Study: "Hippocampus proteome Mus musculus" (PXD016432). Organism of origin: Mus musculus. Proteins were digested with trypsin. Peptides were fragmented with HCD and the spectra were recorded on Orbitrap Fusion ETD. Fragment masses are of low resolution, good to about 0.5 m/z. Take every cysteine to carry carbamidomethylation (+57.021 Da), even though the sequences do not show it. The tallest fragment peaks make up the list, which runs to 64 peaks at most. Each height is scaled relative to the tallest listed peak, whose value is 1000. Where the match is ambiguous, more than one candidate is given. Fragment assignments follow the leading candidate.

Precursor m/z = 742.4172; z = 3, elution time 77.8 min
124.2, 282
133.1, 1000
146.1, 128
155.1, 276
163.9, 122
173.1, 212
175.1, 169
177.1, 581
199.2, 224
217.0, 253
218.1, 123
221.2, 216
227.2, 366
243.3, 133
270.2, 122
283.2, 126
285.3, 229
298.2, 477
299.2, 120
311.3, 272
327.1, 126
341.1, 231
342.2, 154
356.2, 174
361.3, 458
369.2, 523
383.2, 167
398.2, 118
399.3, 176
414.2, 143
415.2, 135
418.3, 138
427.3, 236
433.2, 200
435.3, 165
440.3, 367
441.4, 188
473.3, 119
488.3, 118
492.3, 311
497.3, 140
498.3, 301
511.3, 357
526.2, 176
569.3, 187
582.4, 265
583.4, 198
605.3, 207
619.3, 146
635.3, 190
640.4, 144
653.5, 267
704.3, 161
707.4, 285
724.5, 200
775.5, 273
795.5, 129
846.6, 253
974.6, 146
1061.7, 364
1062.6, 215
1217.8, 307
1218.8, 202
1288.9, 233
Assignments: y(1) = 175.1, y(3) = 435.3, y(4) = 492.3, y(5) = 605.3, y(6) = 704.3, y(7) = 775.5, y(8) = 846.6, y(9) = 974.6, y(10) = 1061.7, y(12) = 1217.8, y(13) = 1288.9, b(2) = 227.2, b(3) = 298.2, b(4) = 369.2, b(5) = 440.3, b(6) = 511.3, b(7) = 582.4, b(8) = 653.5, b(9) = 724.5, b(10) = 795.5, b(8)-H2O = 635.3, a(2) = 199.2, a(3) or y(2)-H2O = 270.2, y(10) iso1 = 1062.6, y(12) iso1 = 1218.8
Peptide candidates:
1) (ac)-ALAAAAAAAAAAAGVSQAAVLGFLR - 99%
Formula: C99H165N29O29
Share of listed intensity explained: 43%
Bonds covered: 20 of 24
From protein: Ankyrin repeat domain-containing protein SOWAHA (Sowaha, Q8BLS7)
Protein positions: 2-26
Species: Mus musculus
Measured neutral mass: 2224.230 Da
Stretches of unproven order: A1-L2, G14-V15, F23-L24